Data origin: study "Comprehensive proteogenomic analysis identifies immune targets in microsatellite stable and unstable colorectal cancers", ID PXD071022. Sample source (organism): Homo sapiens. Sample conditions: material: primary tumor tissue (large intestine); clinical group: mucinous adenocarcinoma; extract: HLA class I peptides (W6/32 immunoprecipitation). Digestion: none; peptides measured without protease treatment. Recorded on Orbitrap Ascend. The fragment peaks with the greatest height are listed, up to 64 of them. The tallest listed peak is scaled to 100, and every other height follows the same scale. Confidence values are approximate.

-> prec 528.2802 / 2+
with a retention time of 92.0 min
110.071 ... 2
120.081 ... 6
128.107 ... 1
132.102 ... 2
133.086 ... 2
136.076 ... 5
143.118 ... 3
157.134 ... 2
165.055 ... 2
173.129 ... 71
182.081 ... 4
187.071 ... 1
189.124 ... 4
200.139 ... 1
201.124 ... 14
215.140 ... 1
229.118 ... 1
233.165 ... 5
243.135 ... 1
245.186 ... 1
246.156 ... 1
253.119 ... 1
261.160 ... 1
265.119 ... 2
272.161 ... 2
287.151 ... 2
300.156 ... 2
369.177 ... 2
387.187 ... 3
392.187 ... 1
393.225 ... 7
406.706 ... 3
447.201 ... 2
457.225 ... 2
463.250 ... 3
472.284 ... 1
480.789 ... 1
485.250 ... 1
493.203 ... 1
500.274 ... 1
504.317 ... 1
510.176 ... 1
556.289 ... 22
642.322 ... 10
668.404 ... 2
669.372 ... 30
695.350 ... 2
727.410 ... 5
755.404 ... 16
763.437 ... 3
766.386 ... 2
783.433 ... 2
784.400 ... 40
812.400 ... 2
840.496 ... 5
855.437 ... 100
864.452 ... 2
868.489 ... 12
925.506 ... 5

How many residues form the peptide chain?
9 residues long.

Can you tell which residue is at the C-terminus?
That is alanine (A).

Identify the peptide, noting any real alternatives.
* SLADLYFRA - 99%

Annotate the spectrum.
imm F = 120.081, imm Y = 136.076, a2+ = 173.129, internal-AD = 187.071, b2+ = 201.124, internal-DL = 229.118, y2+ = 246.156, b3+ = 272.161, internal-LAD = 300.156, b4-H2O+ = 369.177, b4+ = 387.187, y3+ = 393.225, b5+ = 500.274, y4+ = 556.289, y5+ = 669.372, y6-H2O+ = 766.386, y6+ = 784.400, y7+ = 855.437